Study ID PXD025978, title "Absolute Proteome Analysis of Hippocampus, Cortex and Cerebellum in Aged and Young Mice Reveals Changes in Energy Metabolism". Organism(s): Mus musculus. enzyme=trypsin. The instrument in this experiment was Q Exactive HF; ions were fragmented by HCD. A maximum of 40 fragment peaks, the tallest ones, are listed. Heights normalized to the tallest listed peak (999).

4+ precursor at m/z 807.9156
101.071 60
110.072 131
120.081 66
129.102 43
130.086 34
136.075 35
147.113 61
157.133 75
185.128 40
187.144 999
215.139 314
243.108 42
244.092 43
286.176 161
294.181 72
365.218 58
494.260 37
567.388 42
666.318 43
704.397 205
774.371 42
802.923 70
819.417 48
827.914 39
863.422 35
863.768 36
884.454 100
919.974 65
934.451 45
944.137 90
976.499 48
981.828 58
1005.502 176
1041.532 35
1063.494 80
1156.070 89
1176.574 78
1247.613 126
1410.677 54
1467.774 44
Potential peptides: {"TIALNQVEDVRTVLEHYALEDDPLEAFK": "99%"}
Modifications: none
Elemental formula: C144H226N36O48
Calculated monoisotopic mass: 3227.6350 Da
Mass error: -0.5 ppm
Matched intensity: 82%
Protein match: Mitochondrial import inner membrane translocase subunit TIM50 (Timm50, Q9D880)
Taxon: Mus musculus
Neutral mass: 3227.633 Da
Residues the ladder does not order: T1-I2, N5-E15, P23-L24
Fragment matches: y1 = 147.113 | y2 = 294.181 | y3 = 365.218 | y4 = 494.260 | y6 = 704.397 | y7 = 819.417 | y8 = 934.451 | y9 = 1063.494 | y10 = 1176.574 | y11 = 1247.613 | y12 = 1410.677 | y13(2+) = 774.371 | y24(3+) = 944.137 | y25(3+) = 981.828 | y26(3+) = 1005.502 | b2 = 215.139 | b3 = 286.176 | y1-H2O = 129.102 | y1-NH3 = 130.086 | a2 = 187.144 | internal IA-CO = 157.133 | internal IA = 185.128 | internal NQ = 243.108 | imm. Q = 101.071 | imm. H = 110.072 | imm. F = 120.081 | imm. Y = 136.075